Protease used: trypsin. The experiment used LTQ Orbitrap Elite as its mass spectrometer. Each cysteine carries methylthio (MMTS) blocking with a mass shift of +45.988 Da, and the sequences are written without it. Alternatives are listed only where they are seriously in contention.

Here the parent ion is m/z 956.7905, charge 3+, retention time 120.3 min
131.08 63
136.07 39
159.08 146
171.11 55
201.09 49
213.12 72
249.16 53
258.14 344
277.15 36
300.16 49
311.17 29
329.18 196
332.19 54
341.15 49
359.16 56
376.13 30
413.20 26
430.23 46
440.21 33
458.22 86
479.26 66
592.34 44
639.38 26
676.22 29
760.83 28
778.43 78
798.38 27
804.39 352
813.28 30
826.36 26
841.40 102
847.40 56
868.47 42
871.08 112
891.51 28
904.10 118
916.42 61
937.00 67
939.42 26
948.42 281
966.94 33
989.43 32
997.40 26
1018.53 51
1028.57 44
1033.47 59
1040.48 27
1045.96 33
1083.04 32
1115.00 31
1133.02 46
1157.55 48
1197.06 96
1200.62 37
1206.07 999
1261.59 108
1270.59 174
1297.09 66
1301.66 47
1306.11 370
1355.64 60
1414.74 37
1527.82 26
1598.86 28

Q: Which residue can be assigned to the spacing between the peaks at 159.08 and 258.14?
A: The difference is 99.06, which corresponds to valine (V), residue mass 99.07.

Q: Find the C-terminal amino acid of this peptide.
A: K, that is, lysine.

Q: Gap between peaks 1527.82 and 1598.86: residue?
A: Delta = 71.04; match: alanine (A) (residue mass 71.04).

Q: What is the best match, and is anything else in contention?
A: SAVAEPCEYHHALLTGDHIWLFGQK (99%)

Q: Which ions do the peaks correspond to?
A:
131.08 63 a2+
136.07 39 Y immonium
159.08 146 b2+
171.11 55 unassigned
201.09 49 internal AE
213.12 72 unassigned
249.16 53 unassigned
258.14 344 b3+
277.15 36 unassigned
300.16 49 internal VAE
311.17 29 b4-H2O+
329.18 196 b4+
332.19 54 y3+
341.15 49 unassigned
359.16 56 unassigned
376.13 30 unassigned
413.20 26 unassigned
430.23 46 a5+
440.21 33 b5-H2O+
458.22 86 b5+
479.26 66 y4+
592.34 44 y5+
639.38 26 unassigned
676.22 29 internal PCEYH
760.83 28 unassigned
778.43 78 y6+
798.38 27 unassigned
804.39 352 unassigned
813.28 30 internal PCEYHH
826.36 26 unassigned
841.40 102 unassigned
847.40 56 unassigned
868.47 42 y15++
871.08 112 y22+++
891.51 28 y7+
904.10 118 y23+++
916.42 61 unassigned
937.00 67 y16++
939.42 26 unassigned
948.42 281 unassigned
966.94 33 unassigned
989.43 32 b18++
997.40 26 unassigned
1018.53 51 y17++
1028.57 44 y8+
1033.47 59 unassigned
1040.48 27 unassigned
1045.96 33 b19++
1083.04 32 y18++
1115.00 31 unassigned
1133.02 46 unassigned
1157.55 48 y19++
1197.06 96 y20-H2O++
1200.62 37 y10+
1206.07 999 y20++
1261.59 108 y21-H2O++
1270.59 174 y21++
1297.09 66 y22-H2O++
1301.66 47 y11+
1306.11 370 y22++
1355.64 60 y23++
1414.74 37 y12+
1527.82 26 y13+
1598.86 28 y14+